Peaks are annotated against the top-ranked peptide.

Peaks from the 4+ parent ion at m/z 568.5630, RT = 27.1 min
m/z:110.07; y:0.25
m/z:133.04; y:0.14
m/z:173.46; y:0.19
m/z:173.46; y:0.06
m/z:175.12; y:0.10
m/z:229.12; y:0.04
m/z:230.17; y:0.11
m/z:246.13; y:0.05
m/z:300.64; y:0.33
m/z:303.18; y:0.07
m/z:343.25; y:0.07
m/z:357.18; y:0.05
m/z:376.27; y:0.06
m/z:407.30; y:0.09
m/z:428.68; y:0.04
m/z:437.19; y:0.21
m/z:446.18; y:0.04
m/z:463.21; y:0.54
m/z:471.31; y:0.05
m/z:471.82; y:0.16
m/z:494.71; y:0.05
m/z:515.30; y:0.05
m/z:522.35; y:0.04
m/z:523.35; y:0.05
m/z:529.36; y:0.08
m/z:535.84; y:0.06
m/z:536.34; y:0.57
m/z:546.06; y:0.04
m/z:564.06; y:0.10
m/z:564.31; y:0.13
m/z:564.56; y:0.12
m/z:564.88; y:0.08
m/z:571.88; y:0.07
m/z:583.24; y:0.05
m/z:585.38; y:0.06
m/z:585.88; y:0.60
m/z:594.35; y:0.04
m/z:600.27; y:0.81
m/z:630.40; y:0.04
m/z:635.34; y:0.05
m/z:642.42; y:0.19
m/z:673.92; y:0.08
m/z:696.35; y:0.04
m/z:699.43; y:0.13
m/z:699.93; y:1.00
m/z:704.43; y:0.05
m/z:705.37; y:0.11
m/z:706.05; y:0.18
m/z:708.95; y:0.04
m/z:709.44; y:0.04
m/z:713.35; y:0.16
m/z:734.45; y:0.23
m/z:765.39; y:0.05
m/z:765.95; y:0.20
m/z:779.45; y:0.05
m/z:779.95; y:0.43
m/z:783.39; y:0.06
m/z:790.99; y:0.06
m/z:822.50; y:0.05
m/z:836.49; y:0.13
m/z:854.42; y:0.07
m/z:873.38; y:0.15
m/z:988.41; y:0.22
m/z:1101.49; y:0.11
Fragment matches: 110.07 = Imm-H, 133.04 = Imm-C(cam), 175.12 = y1, 229.12 = EV internal, 230.17 = cleaved tag, 300.64 = y4^2, 303.18 = y2, 343.25 = b1, 357.18 = y5^2, 407.30 = b3^2, 428.68 = y6-17^2, 437.19 = y6^2, 446.18 = y3-17, 463.21 = y3, 471.82 = b4^2, 494.71 = y7^2, 536.34 = b5^2, 564.06 = parent-18^4, 564.31 = parent-17^4, 564.56 = parent-17^4 M+1, 583.24 = y4-17, 585.88 = b6^2, 600.27 = y4, 642.42 = b7^2, 699.93 = b8^2, 713.35 = y5, 779.95 = b9^2, 836.49 = b10^2, 873.38 = y6, 988.41 = y7, 1101.49 = y8
Candidate: [TMT6plex]-LLK[TMT6plex]EEVLDC[Carbamidomethyl]LHC[Carbamidomethyl]QR
Estimated confidence: almost certain, 99%
Could also be: none
Mods: a TMT 6/10/11-plex tag on the N-terminus, a TMT 6/10/11-plex tag on K3, carbamidomethylation on C9 and carbamidomethylation on C12
Precursor mass error: -2.3 ppm
Matched intensity: 74%
Source protein: Izumo sperm-egg fusion protein 2 (IZUMO2, Q6UXV1)
Residues: 140-153
Organism: Homo sapiens
Observed mass: 2270.223 Da

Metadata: Species: Homo sapiens. Recorded for this sample: material: sperm from semen; clinical group: normal. The peptides result from digestion with trypsin. Note that the data were acquired on Orbitrap Fusion with HCD fragmentation.